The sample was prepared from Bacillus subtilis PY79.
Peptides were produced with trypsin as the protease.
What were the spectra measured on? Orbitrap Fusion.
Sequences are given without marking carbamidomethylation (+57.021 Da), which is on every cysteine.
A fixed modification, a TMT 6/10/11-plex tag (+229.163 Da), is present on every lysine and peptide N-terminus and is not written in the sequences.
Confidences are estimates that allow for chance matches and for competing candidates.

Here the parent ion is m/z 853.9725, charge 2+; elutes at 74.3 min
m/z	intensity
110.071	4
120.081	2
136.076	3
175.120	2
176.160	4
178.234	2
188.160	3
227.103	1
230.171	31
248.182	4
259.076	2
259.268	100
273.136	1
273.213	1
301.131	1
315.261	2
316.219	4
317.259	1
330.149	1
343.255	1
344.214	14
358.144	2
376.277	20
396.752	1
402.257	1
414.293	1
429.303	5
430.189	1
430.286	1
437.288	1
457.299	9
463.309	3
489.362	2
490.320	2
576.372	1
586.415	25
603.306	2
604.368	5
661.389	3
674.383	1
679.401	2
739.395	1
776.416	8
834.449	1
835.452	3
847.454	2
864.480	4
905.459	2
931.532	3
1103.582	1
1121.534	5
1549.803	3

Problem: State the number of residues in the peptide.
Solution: Peptide length = 11 residues.

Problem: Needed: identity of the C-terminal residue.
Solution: It is lysine (K).

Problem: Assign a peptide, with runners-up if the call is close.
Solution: NLFGN[Deamidated]ETDPIK
How sure: high
Next best: none in contention

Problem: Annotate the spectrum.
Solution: y1 (376.277), y2 (489.362), y3 (586.415), y6 (931.532), y8 (1103.582), b1 (344.214), b2 (457.299), b3 (604.368), b4 (661.389), b5 (776.416), b6 (905.459), b8 (1121.534), a1 (316.219), a2 (429.303), a3 (576.372), immonium F (120.081), whole tag (230.171)

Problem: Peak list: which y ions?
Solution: y1, y2, y3, y6 and y8.

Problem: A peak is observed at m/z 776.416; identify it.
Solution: The ion b5 accounts for m/z 776.416: the first 5 residues (NLFGN), charge 1+.